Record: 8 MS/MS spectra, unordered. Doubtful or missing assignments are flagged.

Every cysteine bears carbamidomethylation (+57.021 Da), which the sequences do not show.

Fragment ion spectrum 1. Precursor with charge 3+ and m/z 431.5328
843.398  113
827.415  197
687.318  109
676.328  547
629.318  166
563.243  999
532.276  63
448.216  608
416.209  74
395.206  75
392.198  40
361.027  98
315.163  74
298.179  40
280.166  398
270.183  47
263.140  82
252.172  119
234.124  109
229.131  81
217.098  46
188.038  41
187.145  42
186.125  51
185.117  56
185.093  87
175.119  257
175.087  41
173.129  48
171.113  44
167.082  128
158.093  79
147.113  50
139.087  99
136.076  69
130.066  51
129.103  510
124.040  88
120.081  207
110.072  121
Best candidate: NFGM[Oxidation]PTPHGYR (prob. 90%)
Precursor mass error: -0.2 ppm
Share of listed intensity explained: 22%
Matched peaks: imm(H) (110.072), imm(F) (120.081), imm(Y) (136.076), y1-NH3+ (158.093), y1+ (175.119), a2+ (234.124), y5++ (315.163), y3+ (395.206), y5+ (629.318), y7+ (827.415)

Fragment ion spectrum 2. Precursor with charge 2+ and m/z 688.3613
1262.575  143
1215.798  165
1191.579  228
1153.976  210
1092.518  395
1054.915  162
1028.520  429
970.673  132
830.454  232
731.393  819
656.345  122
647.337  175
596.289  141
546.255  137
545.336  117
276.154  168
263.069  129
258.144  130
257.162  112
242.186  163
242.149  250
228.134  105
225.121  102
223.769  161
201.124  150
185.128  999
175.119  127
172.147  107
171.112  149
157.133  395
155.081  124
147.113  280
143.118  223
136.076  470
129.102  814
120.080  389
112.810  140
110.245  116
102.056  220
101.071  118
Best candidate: IAVDM[Oxidation]VGEGLVEK (prob. 99%)
Precursor mass error: +1.1 ppm
Share of listed intensity explained: 63%
Matched peaks: imm(E) (102.056), y1-H2O+ (129.102), int AV-CO (143.118), y1+ (147.113), a2+ (157.133), int AV (171.112), b2+ (185.128), y2-H2O+ (258.144), int DM[Oxidation] (263.069), y2+ (276.154), y5+ (545.336), b5+ (546.255), y11++ (596.289), y6-H2O+ (656.345), y7+ (731.393), y8+ (830.454), y10-CH4SO+ (1028.520), y10+ (1092.518), y11+ (1191.579)

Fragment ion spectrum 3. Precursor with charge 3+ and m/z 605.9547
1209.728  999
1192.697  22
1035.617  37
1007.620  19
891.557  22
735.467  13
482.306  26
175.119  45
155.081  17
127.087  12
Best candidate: VLM[Oxidation]DEM[Oxidation]AIIATEEYR (prob. 60%)
Matched peaks: y1+ (175.119)

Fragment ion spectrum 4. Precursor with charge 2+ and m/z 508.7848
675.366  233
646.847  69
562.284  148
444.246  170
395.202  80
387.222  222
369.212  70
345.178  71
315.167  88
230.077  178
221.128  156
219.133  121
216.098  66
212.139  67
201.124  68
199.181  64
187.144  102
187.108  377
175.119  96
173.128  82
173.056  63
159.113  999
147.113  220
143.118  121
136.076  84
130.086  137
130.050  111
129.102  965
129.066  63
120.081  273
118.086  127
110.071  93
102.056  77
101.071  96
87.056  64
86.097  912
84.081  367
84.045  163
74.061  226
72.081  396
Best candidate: SVESKVPATV (prob. 90%)
Precursor mass error: +0.1 ppm
Share of listed intensity explained: 43%
Matched peaks: imm(V) (72.081), imm(T) (74.061), imm(E-H2O) (84.045), imm(K-NH3) (84.081), imm(E) (102.056), y1+ (118.086), a2+ (159.113), b2+ (187.108), y2-H2O+ (201.124), y2+ (219.133), int ESK (345.178), y4-H2O+ (369.212), y4+ (387.222), int VESK (444.246)

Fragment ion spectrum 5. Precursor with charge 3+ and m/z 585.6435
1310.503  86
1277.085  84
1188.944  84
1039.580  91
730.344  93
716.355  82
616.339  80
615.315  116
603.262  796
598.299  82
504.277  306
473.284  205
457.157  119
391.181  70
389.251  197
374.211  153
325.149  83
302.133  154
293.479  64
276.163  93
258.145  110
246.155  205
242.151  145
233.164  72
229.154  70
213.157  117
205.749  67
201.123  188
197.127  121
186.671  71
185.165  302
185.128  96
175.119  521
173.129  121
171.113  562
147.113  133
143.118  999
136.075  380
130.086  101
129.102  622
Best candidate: VLQSLKDSPAIPDDEK (prob. 90%)
Precursor mass error: -0.6 ppm
Share of listed intensity explained: 34%
Matched peaks: y1-H2O+ (129.102), y1-NH3+ (130.086), y1+ (147.113), a2+ (185.165), b2+ (213.157), y2-H2O+ (258.145), y5++ (302.133), y3+ (391.181), int PDDE (457.157), y5+ (603.262), y6+ (716.355), b10+ (1039.580)

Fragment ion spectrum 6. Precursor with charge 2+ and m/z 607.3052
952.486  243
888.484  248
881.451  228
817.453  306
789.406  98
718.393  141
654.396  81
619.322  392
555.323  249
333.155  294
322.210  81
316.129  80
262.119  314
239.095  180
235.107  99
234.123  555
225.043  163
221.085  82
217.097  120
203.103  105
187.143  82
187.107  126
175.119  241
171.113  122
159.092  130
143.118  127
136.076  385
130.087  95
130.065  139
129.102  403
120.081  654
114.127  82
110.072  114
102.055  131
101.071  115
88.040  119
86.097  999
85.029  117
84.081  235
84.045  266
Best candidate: NFAYVPM[Oxidation]LSR (prob. 99%)
Precursor mass error: -0.2 ppm
Share of listed intensity explained: 60%
Matched peaks: imm(L/I) (86.097), imm(F) (120.081), imm(Y) (136.076), y1+ (175.119), a2+ (234.123), int AY (235.107), b2+ (262.119), b3-NH3+ (316.129), b3+ (333.155), y5-CH4SO+ (555.323), y5+ (619.322), y6-CH4SO+ (654.396), y6+ (718.393), y7-CH4SO+ (817.453), y7+ (881.451), y8+ (952.486)

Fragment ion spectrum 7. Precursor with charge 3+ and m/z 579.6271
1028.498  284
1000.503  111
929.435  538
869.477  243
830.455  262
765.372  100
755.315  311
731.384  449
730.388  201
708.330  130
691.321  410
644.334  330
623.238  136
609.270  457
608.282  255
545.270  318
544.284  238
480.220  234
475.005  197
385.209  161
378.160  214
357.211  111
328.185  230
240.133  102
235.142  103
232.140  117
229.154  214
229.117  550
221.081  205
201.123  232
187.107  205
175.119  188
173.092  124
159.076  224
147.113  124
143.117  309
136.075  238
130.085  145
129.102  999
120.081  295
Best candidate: LKDLPASSGIM[Oxidation]QTM[Oxidation]GR (prob. 90%)
Precursor mass error: -0.1 ppm
Share of listed intensity explained: 23%
Matched peaks: y1+ (175.119), y2+ (232.140), b3+ (357.211), y6++ (378.160), y4+ (480.220), y5-CH4SO+ (544.284), y5+ (608.282), y6-CH4SO+ (691.321), y6+ (755.315), b9+ (869.477)

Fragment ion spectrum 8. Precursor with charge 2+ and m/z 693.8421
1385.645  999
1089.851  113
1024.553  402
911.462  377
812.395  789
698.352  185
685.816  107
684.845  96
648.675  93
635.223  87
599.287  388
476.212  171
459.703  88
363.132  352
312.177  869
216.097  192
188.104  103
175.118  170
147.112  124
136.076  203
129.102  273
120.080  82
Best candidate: NTM[Oxidation]LVNVTADHR (prob. 99%)
Precursor mass error: -1.8 ppm
Share of listed intensity explained: 65%
Matched peaks: y1+ (175.118), a2+ (188.104), b2+ (216.097), y2+ (312.177), b3+ (363.132), b4+ (476.212), y5+ (599.287), parent-H2O++ (684.845), y6+ (698.352), y7+ (812.395), y8+ (911.462), y9+ (1024.553)

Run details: The sample was obtained from Arabidopsis thaliana. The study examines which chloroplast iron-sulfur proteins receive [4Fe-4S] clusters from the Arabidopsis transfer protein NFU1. Proteolysis was carried out with trypsin. MS used: Q Exactive. The software merged each recognised isotope cluster into one peak at charge 1.